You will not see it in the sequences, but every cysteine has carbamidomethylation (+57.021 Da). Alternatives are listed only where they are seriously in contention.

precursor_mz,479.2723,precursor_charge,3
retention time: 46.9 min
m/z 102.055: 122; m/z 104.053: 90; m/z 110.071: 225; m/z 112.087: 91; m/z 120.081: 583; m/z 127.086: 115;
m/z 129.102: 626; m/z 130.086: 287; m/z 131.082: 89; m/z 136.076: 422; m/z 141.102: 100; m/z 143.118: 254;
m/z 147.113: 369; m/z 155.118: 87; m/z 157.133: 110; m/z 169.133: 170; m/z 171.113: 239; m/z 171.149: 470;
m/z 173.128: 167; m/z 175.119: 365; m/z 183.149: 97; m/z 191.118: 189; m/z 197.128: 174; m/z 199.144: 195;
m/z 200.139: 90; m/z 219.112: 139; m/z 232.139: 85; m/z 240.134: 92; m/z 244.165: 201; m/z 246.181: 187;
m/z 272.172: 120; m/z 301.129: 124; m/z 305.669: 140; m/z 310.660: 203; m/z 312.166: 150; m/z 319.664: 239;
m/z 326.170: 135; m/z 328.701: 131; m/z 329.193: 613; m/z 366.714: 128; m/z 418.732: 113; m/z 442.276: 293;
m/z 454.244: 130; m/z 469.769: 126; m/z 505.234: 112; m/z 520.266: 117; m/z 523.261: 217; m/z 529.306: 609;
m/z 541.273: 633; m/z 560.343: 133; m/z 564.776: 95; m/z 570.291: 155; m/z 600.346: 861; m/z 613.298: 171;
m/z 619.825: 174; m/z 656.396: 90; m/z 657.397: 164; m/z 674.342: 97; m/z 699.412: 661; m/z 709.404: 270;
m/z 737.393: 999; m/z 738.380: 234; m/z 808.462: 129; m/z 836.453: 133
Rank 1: RPAESPVVASIGPR
Confidence: 0.99
Modified residues: none
Calculated monoisotopic mass: 1434.7943 Da
Mass error: +0.5 ppm
Share of listed intensity explained: 57%
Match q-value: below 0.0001
Protein: Uncharacterized protein (AXG93_2584s1480, A0A176VGN8)
Order not fixed by the main ion series: R1-E4
Explained peaks:
| m/z | ion |
|---|---|
| 737.393 | b7 |
| 600.346 | y6 |
| 699.412 | y7 |
| 541.273 | b5 |
| 329.193 | y3 |
| 529.306 | y5 |
| 171.149 | int. VV-CO |
| 175.119 | y1 |
| 442.276 | y4 |
| 709.404 | a7 |
| 143.118 | int. VA-CO |
| 319.664 | b6++ |
| 171.113 | int. VA |
| 523.261 | b5-H2O |
| 310.660 | b6-H2O++ |
| 199.144 | int. VV |
| 197.128 | int. PV |
| 169.133 | int. PV-CO |
| 312.166 | y3-NH3 |
| 219.112 | b4-NH3++ |
| 836.453 | b8 |
| 454.244 | b4 |
| 808.462 | a8 |
| 102.055 | imm E |
| 272.172 | y2 |
| 418.732 | b8++ |
| 112.087 | imm R-NH3 |

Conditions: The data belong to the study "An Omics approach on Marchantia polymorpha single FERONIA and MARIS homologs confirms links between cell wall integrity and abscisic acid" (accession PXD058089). The sample comes from Marchantia polymorpha. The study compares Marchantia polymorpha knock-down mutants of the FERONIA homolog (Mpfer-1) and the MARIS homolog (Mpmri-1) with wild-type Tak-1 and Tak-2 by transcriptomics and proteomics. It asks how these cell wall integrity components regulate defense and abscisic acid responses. Conditions of this sample: run type: fraction series; material: thallus with rhizoids; pooled conditions: Tak-1, Tak-2, Mpfer-1, Mpmri-1; extract: strong cation exchange fractionation; fraction: SCX fraction 8. Protease: trypsin. The peptide ions were fragmented by HCD; the mass spectrometer was Q Exactive Plus.